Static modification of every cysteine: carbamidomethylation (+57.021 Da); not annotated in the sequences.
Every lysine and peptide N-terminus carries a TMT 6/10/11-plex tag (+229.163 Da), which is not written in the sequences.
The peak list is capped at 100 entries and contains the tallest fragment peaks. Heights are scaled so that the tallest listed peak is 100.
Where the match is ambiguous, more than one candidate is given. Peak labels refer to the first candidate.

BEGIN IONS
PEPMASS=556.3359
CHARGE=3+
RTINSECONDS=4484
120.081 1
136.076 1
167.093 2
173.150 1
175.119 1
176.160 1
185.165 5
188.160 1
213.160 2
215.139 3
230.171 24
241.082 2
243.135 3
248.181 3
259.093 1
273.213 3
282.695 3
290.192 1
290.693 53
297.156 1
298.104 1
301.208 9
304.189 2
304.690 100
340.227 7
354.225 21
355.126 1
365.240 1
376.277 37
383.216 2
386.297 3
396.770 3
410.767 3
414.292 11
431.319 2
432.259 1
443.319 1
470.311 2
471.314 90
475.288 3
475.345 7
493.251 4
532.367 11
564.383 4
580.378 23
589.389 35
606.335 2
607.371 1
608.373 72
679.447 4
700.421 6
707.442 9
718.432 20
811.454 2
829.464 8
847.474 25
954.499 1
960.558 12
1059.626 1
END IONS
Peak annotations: 304.690 -> b4²⁺; 471.314 -> b3; 608.373 -> b4; 376.277 -> y1; 589.389 -> y4; 847.474 -> y6; 230.171 -> tag ion; 580.378 -> a4; 354.225 -> b5²⁺; 718.432 -> y5; 960.558 -> y7; 532.367 -> y3; 414.292 -> b2; 301.208 -> b1; 707.442 -> b5; 829.464 -> y6-H2O; 475.345 -> y2; 700.421 -> y5-H2O; 185.165 -> int VI-CO; 679.447 -> a5; 215.139 -> int IE-CO; 475.288 -> b7²⁺; 386.297 -> a2; 243.135 -> int IE; 410.767 -> b6²⁺; 273.213 -> a1; 213.160 -> int VI; 241.082 -> int EE-H2O; 443.319 -> a3; 1059.626 -> y8; 259.093 -> int EE
Interpretation: AIGHVIEEGGVK, probability 99%
Chemical formula: C69[13C]8H129N17[15N]2O21
Explained intensity: 84%
Backbone bonds with an ion: 11 of 11
From protein: Neuronal-specific septin-3 (Septin3, Q9Z1S5)
Location: 107-118
Species: Mus musculus
Neutral mass: 1665.986 Da

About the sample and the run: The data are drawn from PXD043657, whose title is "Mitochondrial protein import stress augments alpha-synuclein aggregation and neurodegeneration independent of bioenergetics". Sample source (organism): Mus musculus. Recorded for this sample: material: spinal cord, Triton X-100 insoluble fraction; extract: 0.5% Triton X-100 insoluble fraction. The proteins had been digested by trypsin. Mass spectrometer: Orbitrap Fusion Lumos.